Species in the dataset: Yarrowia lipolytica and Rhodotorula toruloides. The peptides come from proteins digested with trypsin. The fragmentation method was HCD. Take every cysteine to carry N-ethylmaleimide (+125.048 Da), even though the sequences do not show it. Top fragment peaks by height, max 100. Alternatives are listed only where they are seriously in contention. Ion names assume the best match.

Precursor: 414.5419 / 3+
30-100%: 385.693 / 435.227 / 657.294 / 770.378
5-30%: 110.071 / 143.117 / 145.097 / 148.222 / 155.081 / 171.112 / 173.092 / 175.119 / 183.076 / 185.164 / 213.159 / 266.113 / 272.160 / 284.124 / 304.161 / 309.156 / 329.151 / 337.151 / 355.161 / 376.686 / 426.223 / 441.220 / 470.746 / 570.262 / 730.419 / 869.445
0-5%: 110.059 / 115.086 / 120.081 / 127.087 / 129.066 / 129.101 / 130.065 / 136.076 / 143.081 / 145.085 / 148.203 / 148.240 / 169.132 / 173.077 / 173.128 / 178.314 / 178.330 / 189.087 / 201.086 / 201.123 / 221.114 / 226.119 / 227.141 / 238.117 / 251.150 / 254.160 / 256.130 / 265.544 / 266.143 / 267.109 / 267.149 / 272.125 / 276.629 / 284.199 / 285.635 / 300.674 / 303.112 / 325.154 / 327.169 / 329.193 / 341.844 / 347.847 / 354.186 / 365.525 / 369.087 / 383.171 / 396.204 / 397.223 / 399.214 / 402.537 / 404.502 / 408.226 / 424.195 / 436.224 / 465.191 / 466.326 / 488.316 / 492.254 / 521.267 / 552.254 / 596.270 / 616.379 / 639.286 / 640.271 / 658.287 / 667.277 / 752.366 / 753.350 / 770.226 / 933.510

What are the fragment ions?
imm H 110.071
internal-AV-CO 143.117
internal-AV 171.112
a2 173.092
internal-LS-CO 173.128
y1 175.119
b2-H2O 183.076
internal-VL-CO 185.164
b2 201.086
internal-LS 201.123
internal-VL 213.159
y3^2 221.114
internal-EH 267.109
internal-TAV 272.160
y4-H2O^2 276.629
b3-H2O 284.124
internal-AVL 284.199
y4^2 285.635
y2 304.161
y5^2 329.151
y9^3 347.847
b4-H2O 355.161
y6-H2O^2 376.686
y6^2 385.693
y3-NH3 424.195
y7-H2O^2 426.223
y7^2 435.227
y3 441.220
y8^2 470.746
y9^2 521.267
y4-H2O 552.254
y4 570.262
y5-H2O 639.286
y5-NH3 640.271
y5 657.294
y6-H2O 752.366
y6-NH3 753.350
y6 770.378
y7 869.445

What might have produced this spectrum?
EATAVLSEHER (very strong)